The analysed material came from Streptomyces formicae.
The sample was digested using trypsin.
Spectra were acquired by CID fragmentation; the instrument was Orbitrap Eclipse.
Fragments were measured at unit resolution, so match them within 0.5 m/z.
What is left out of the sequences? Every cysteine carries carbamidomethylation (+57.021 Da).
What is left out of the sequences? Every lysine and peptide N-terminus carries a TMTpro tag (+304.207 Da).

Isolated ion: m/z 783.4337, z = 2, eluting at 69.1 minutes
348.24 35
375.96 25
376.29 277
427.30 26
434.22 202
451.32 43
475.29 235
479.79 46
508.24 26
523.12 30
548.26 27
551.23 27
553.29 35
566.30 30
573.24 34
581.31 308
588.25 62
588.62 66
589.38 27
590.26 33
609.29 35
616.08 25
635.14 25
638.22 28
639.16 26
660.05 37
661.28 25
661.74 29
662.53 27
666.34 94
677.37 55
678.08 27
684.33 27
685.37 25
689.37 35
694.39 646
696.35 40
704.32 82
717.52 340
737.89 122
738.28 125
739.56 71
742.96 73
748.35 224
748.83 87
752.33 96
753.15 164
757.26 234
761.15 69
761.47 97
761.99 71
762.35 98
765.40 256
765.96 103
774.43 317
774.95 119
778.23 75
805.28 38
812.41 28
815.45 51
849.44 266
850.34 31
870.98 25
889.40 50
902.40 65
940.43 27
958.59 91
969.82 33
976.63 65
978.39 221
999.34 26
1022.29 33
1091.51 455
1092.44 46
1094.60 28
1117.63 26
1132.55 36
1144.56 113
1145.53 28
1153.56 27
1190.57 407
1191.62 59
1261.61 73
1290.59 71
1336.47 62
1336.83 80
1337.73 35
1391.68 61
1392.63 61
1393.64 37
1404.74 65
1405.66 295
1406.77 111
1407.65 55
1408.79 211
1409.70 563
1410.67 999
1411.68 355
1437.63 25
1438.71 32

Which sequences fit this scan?
AVLEATSWQTR (confidence 99%)

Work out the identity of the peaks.
590.26: y4
677.37: y5
849.44: y7
978.39: y8
1091.51: y9
1190.57: y10
376.29: b1
475.29: b2
717.52: b4
889.40: b6
976.63: b7
1290.59: b9
1391.68: b10
573.24: y4-NH3
958.59: b7-H2O
1144.56: b8-H2O
348.24: a1
689.37: a4
774.43: precursor-H2O^2+
850.34: y7 isotope
1092.44: y9 isotope
1145.53: b8-H2O isotope
1191.62: y10 isotope
1392.63: b10 isotope

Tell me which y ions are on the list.
y4, y5, y7, y8, y9 and y10.

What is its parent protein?
Glycerol kinase (glpK, A0A291Q3S2), residues 383 to 393.